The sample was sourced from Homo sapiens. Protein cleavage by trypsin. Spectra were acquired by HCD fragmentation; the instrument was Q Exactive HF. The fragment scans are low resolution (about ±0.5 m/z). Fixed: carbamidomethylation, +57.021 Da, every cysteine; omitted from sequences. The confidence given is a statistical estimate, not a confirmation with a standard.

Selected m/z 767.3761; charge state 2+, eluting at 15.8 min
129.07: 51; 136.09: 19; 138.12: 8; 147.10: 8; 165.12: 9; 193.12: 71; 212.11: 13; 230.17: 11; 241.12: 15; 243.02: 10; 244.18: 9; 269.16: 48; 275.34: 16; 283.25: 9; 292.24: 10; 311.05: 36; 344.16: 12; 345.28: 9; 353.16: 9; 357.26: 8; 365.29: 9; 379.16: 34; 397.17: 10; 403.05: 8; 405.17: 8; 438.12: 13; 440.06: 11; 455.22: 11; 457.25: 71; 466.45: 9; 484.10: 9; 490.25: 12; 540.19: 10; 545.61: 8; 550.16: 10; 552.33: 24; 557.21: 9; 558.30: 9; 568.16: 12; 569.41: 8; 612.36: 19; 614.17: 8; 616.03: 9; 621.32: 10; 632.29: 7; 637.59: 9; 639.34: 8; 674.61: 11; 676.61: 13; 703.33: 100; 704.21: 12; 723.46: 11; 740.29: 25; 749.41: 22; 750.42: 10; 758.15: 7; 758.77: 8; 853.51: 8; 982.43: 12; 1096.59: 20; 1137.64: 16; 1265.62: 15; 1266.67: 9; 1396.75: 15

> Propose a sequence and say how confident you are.
HMQSQQLENYKK
Match confidence: 0.99

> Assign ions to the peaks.
y1 (147.10); y2 (275.34); y3 (438.12); y4 (552.33); y9 (1137.64); y10 (1265.62); y11 (1396.75); b2 (269.16); b3 (397.17); b4 (484.10); b5 (612.36); b6 (740.29); b7 (853.51); b8 (982.43); b9 (1096.59); y1-H2O (129.07); b3-H2O (379.16); b6-NH3 (723.46); a2 (241.12); immonium Y (136.09); y10 isotope (1266.67)

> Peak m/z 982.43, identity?
m/z 982.43 = b8; the first 8 residues (HMQSQQLE), charge 1+.

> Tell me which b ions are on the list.
b2, b3, b4, b5, b6, b7, b8 and b9.

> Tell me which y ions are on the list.
y1, y2, y3, y4, y9, y10 and y11.

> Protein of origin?
Dysbindin (DTNBP1, Q96EV8), residues 149 to 160.